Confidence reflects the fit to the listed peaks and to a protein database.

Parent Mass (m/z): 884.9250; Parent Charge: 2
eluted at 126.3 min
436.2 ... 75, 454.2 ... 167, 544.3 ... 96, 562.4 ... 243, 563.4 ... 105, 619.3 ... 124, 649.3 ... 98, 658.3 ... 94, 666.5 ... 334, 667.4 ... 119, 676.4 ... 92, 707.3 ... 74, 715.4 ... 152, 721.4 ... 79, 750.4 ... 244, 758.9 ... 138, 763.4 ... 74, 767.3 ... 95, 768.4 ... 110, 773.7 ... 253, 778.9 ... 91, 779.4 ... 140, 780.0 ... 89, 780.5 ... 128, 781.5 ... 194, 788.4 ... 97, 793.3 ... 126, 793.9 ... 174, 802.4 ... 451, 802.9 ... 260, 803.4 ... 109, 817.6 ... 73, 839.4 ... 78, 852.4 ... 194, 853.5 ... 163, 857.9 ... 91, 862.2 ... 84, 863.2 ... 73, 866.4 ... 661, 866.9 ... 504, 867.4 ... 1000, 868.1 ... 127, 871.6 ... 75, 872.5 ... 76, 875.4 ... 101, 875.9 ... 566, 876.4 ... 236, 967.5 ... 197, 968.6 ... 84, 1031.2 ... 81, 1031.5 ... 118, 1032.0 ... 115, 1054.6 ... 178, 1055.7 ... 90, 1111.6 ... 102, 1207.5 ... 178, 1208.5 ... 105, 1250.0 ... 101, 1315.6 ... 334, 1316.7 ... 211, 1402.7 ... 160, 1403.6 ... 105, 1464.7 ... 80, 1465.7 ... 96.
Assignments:
454.2 y5
658.3 y7 +GF
715.4 y8 +G
802.4 y9 +S
1207.5 y14
562.4 b3 +[iTRAQ8plex]-GSL
619.3 b4 +G
676.4 b5 +G
967.5 b8 +GFS
1054.6 b9 +S
1111.6 b10 +G
1315.6 b12 +GF
1402.7 b13 +S
436.2 y5-H2O
544.3 b3-H2O
875.9 p-H2O²⁺
563.4 b3 M+1
968.6 b8 M+1
1055.7 b9 M+1
1208.5 y14 M+1
1316.7 b12 M+1
1403.6 b13 M+1
Shortlist:
1) [iTRAQ8plex]-GSLGGGFSSGGFSGGSF | 0.99
Theoretical neutral mass: 1767.8371 Da
Precursor error: -0.9 ppm
Cleavages seen: 8 of 16
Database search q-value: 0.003
Source protein: Keratin, type I cytoskeletal 10 (KRT10, P13645)
Protein positions: 41-57

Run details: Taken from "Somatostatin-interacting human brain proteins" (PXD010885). The sample material stems from Homo sapiens. The sample: material: brain frontal lobe extract; clinical group: non-dementia postmortem; extract: streptavidin affinity capture eluate with biotinylated somatostatin peptide baits; mixed baits: SST28, SST14, SST14Δ7–10 control. The protease used was trypsin. Recorded with CID fragmentation (instrument: Orbitrap Fusion ETD). Low-resolution MS/MS; allow 0.5 m/z on fragment masses.